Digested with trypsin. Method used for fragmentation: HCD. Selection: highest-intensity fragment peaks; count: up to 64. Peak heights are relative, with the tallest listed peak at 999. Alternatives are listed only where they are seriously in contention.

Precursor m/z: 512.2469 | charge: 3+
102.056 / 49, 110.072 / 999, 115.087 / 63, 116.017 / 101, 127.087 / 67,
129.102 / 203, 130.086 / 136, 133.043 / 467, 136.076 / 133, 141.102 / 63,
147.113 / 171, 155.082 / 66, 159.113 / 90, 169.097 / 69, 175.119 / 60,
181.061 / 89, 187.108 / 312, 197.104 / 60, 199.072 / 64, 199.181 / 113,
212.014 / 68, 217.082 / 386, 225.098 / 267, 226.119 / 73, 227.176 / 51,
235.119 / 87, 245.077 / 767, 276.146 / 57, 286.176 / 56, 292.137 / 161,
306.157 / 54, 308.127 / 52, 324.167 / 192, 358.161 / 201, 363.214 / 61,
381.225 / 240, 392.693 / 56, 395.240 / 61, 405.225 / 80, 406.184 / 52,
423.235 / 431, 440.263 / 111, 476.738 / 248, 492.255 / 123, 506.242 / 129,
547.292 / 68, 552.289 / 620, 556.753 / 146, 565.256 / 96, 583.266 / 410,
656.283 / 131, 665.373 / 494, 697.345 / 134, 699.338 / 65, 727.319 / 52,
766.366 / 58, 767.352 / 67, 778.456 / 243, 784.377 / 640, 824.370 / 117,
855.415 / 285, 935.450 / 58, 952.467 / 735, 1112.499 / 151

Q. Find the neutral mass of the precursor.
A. With 1.00728 as the proton mass, (m/z − 1.00728) × 3 = 1533.719 Da.

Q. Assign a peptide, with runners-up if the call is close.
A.
1) HSVVC[Carbamidomethyl]PASSRFC[Carbamidomethyl]K	secure, 99%

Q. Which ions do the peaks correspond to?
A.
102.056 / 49 ?, 110.072 / 999 imm. H, 115.087 / 63 ?, 116.017 / 101 ?, 127.087 / 67 ?,
129.102 / 203 y1-H2O, 130.086 / 136 y1-NH3, 133.043 / 467 imm. C(cam), 136.076 / 133 ?, 141.102 / 63 internal PA-CO,
147.113 / 171 y1, 155.082 / 66 ?, 159.113 / 90 internal SV-CO, 169.097 / 69 internal PA, 175.119 / 60 ?,
181.061 / 89 ?, 187.108 / 312 internal SV, 197.104 / 60 a2, 199.072 / 64 ?, 199.181 / 113 ?,
212.014 / 68 ?, 217.082 / 386 ?, 225.098 / 267 b2, 226.119 / 73 ?, 227.176 / 51 ?,
235.119 / 87 ?, 245.077 / 767 ?, 276.146 / 57 ?, 286.176 / 56 internal SVV, 292.137 / 161 b5++,
306.157 / 54 b3-H2O, 308.127 / 52 ?, 324.167 / 192 b3, 358.161 / 201 ?, 363.214 / 61 ?,
381.225 / 240 ?, 392.693 / 56 y6++, 395.240 / 61 a4, 405.225 / 80 b4-H2O, 406.184 / 52 ?,
423.235 / 431 b4, 440.263 / 111 ?, 476.738 / 248 y8++, 492.255 / 123 ?, 506.242 / 129 precursor-H2O+++,
547.292 / 68 ?, 552.289 / 620 ?, 556.753 / 146 y9++, 565.256 / 96 b5-H2O, 583.266 / 410 b5,
656.283 / 131 ?, 665.373 / 494 ?, 697.345 / 134 y5, 699.338 / 65 y12++, 727.319 / 52 ?,
766.366 / 58 y6-H2O, 767.352 / 67 y6-NH3, 778.456 / 243 ?, 784.377 / 640 y6, 824.370 / 117 ?,
855.415 / 285 y7, 935.450 / 58 y8-NH3, 952.467 / 735 y8, 1112.499 / 151 y9

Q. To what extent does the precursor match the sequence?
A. The m/z should be 512.2466 in theory, so the error is +0.5 ppm.

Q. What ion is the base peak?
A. The peak at m/z 110.072 comes from imm. H, that is, the immonium ion of histidine.